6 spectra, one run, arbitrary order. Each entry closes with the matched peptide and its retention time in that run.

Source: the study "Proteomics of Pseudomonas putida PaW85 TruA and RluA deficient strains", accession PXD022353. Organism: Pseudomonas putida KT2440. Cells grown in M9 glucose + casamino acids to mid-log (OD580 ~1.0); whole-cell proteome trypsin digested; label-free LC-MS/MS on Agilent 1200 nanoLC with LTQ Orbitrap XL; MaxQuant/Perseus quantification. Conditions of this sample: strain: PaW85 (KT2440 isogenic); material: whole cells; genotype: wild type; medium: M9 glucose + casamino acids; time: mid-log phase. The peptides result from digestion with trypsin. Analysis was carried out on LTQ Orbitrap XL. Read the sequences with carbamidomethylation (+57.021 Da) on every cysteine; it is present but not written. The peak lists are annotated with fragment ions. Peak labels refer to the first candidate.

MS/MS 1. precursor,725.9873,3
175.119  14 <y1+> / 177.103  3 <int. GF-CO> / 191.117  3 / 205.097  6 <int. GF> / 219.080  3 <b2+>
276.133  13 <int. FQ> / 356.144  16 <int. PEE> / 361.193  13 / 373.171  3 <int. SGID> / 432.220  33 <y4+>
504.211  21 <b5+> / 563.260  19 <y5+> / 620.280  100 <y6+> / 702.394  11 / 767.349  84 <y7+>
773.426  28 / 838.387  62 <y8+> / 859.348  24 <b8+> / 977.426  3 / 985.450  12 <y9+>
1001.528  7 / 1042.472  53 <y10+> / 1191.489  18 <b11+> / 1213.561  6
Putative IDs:
  MSGIDPEEFQGFAFGMGAER [near certain]
tR = 219.3 min

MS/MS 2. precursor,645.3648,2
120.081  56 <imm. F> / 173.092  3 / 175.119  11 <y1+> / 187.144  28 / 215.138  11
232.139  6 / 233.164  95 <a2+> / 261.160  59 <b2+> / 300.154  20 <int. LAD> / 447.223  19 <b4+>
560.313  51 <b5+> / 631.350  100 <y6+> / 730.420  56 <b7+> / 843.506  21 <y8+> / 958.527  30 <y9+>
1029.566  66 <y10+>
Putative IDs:
  FLADLVAGTQVR [near certain]
tR = 155.3 min

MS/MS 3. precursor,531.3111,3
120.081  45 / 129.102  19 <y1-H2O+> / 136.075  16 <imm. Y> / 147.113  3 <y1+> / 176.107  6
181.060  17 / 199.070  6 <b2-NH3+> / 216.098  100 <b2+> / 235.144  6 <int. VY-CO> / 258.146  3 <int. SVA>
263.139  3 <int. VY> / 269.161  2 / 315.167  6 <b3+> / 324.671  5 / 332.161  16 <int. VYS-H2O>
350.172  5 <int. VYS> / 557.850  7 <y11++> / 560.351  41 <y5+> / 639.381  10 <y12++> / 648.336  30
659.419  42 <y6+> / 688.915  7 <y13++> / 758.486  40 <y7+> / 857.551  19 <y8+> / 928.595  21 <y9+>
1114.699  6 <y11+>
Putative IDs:
  SQVYSVAVVVGSLRK [near certain]
tR = 159.6 min

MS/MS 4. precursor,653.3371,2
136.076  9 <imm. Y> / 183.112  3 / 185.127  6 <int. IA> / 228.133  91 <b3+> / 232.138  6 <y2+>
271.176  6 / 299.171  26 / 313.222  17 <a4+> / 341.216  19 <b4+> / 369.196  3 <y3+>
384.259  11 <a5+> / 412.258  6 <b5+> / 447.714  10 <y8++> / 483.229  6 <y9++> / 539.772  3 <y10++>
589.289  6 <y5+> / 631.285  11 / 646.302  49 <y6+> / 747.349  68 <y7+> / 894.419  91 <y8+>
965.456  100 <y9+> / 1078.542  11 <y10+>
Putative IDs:
  AGVIAFTGGYHGR [near certain]
tR = 101.0 min

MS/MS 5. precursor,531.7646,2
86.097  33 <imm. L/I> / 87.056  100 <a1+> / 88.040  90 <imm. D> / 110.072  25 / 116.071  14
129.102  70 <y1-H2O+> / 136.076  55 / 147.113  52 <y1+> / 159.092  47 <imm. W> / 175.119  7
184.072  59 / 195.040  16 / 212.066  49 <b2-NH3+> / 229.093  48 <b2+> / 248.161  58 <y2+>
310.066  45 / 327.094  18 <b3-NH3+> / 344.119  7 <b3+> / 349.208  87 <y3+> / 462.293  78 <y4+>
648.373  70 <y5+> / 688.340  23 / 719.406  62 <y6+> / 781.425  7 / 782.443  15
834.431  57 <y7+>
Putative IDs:
  NNDAWLTTK [near certain]
tR = 93.0 min

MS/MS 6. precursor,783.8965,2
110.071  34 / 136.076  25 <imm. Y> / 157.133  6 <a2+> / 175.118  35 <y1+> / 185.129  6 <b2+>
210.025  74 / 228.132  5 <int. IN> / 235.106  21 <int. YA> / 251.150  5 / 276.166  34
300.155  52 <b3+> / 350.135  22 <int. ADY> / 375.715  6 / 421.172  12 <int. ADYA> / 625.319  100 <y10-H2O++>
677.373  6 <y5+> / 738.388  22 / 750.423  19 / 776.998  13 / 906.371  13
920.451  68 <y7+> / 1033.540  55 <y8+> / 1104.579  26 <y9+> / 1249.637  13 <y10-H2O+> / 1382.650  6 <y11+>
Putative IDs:
  IADYAINEQFINR [near certain]
tR = 144.0 min